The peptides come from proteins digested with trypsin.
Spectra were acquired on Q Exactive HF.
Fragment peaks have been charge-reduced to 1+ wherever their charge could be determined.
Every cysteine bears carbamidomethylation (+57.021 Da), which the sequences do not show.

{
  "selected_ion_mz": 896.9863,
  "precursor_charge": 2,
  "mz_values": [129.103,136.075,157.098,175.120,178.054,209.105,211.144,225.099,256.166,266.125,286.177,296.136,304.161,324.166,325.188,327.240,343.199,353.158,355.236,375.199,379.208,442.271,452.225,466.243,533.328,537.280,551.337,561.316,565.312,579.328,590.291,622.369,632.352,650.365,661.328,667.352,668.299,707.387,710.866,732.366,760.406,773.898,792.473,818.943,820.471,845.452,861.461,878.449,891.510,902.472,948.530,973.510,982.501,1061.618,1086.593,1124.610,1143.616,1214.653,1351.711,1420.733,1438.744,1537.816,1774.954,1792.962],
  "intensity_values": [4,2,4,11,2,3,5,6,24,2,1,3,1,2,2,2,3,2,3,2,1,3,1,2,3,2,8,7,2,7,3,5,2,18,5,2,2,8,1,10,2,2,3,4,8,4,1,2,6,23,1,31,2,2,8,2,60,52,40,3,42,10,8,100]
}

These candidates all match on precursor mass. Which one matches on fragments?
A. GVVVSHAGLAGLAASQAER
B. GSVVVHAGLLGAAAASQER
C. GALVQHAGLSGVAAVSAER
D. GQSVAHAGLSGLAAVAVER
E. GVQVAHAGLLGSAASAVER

A, that is, GVVVSHAGLAGLAASQAER. Matches among the b and y ions: 27 for A, 17 for B, 3 for C, 2 for D and 4 for E.

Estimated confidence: 0.99
Explained peaks: 129.10 [a2] | 157.10 [b2] | 175.12 [y1] | 209.11 [HA internal] | 225.10 [SH internal] | 256.17 [b3] | 266.13 [HAG internal] | 286.18 [VVS internal] | 296.14 [SHA internal] | 304.16 [y2] | 324.17 [VSH internal] | 327.24 [a4] | 343.20 [LAAS internal] | 353.16 [SHAG internal] | 355.24 [b4] | 375.20 [y3] | 379.21 [HAGL internal] | 442.27 [b5] | 561.32 [b6-H2O] | 579.33 [b6] | 590.29 [y5] | 622.37 [a7] | 632.35 [b7-H2O] | 650.37 [b7] | 661.33 [y6] | 667.35 [y14-H2O(2+)] | 707.39 [b8] | 710.87 [y15-H2O(2+)] | 732.37 [y7] | 760.41 [y16-H2O(2+)] | 792.47 [a9] | 818.94 [y17(2+)] | 820.47 [b9] | 845.45 [y8] | 891.51 [b10] | 902.47 [y9] | 948.53 [b11] | 973.51 [y10] | 1061.62 [b12] | 1086.59 [y11] | 1143.62 [y12] | 1214.65 [y13] | 1351.71 [y14] | 1420.73 [y15-H2O] | 1438.74 [y15] | 1537.82 [y16] | 1792.96 [precursor]